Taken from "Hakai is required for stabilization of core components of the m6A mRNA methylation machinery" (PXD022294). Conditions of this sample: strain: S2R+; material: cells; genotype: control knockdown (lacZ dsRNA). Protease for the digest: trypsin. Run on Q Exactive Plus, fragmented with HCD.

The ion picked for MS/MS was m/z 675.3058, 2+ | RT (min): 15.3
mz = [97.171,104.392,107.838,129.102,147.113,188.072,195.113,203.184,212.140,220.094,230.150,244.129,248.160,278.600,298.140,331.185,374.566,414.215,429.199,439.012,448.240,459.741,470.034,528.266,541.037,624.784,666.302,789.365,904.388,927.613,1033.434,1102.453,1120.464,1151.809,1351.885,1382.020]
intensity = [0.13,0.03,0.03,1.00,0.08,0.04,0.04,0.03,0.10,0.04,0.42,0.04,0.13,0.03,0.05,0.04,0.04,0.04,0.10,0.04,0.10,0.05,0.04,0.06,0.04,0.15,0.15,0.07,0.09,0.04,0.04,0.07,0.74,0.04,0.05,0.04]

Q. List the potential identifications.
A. TKSEDDPEAETK [99%]

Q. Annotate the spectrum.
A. 147.113 y_1, 248.160 y_2, 448.240 y_4, 789.365 y_7, 904.388 y_8, 1033.434 y_9, 1120.464 y_10, 624.784 y_11^2, 230.150 b_2, 1102.453 b_10, 129.102 y_1-H2O, 212.140 b_2-H2O, 429.199 b_4-NH3, 666.302 parent-H2O^2, 298.140 internal PEA

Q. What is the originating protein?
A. Serine/threonine-protein phosphatase 4 regulatory subunit 2 (PPP4R2r, Q9W2U4), residues 429 to 440 (not unique: other genes encoding it, 1).

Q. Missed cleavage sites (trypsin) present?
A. 1, namely after K2.

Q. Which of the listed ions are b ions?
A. b2 and b10.

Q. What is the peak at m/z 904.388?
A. m/z 904.388 = y_8; the last 8 residues (DDPEAETK), charge 1+.